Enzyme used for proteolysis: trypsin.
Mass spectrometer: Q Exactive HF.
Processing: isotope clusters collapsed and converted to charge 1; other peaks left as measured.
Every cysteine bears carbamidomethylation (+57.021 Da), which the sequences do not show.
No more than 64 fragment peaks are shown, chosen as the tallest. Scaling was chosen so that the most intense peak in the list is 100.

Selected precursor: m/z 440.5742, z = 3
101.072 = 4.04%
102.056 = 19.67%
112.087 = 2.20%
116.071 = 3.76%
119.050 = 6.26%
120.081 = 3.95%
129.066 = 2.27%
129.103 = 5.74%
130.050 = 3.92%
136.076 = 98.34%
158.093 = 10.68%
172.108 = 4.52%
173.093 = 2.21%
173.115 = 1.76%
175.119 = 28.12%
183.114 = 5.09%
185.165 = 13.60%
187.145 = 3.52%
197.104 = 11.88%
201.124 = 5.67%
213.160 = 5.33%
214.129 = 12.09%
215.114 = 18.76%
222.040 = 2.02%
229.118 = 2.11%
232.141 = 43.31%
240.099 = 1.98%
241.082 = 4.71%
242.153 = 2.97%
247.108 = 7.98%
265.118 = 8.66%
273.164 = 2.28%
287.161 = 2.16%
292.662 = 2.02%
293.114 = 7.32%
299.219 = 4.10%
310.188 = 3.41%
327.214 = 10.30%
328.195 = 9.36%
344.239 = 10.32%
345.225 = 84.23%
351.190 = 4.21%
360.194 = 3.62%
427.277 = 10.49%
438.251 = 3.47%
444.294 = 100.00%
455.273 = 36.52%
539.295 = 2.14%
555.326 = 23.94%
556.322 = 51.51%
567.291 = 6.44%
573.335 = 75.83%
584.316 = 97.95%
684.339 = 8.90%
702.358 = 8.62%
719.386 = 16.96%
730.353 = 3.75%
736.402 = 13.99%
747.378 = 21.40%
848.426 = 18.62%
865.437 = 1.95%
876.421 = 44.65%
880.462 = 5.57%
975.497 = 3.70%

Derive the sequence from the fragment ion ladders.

A neutral mass of 1318.701 Da follows from the precursor at m/z 440.5742 with charge 3+.

Stepping through the y ions from the C-terminus, beginning from water plus a proton (19.018):
y1 175.119: +156.101 = R
y2 232.141: +57.022 = G
y3 345.225: +113.084 = L/I
y4 444.294: +99.069 = V
y5 573.335: +129.041 = E
y6 736.402: +163.067 = Y
y7 865.437: +129.035 = E
Step from the last y ion to MH+: 454.27 = unidentified residues

Stepping through the b ions from the N-terminus, beginning from a proton (1.007):
b2 214.129: +213.122 = possibly G + R, or N + V
b3 327.214: +113.085 = L/I
b4 455.273: +128.059 = Q
b5 584.316: +129.043 = E
b6 747.378: +163.062 = Y
b7 876.421: +129.043 = E
b8 975.497: +99.076 = V
MH+ less water exceeds the last b ion by 326.20, corresponding to unidentified residues

These steps get as far as (213.122 Da)LQEYEVLGR, leaving the gaps open. L = Leu or Ile.

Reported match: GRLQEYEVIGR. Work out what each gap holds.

The gap of 213.122 is GR, calculated 213.123.
Calculated mass 1318.699 Da; observed 1318.701 Da.

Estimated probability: 0.99
Assignments:
mz,ion
444.294,y4
136.076,imm. Y
584.316,b5
345.225,y3
573.335,y5
556.322,a5
876.421,b7
232.141,y2
455.273,b4
175.119,y1
555.326,y5-H2O
747.378,b6
102.056,imm. E
215.114,y2-NH3
848.426,a7
719.386,a6
736.402,y6
185.165,int(VI-CO)
214.129,b2
197.104,b2-NH3
158.093,y1-NH3
427.277,a4
327.214,b3
328.195,y3-NH3
265.118,int(EY-CO)
293.114,int(EY)
567.291,b5-NH3
201.124,int(EV-CO)
213.160,int(VI)
299.219,a3
101.072,imm. Q
730.353,b6-NH3
975.497,b8
360.194,y6-NH3^2
438.251,b4-NH3
310.188,b3-NH3
112.087,imm. R-NH3
229.118,int(EV)
292.662,b5^2
865.437,y7
173.115,y3^2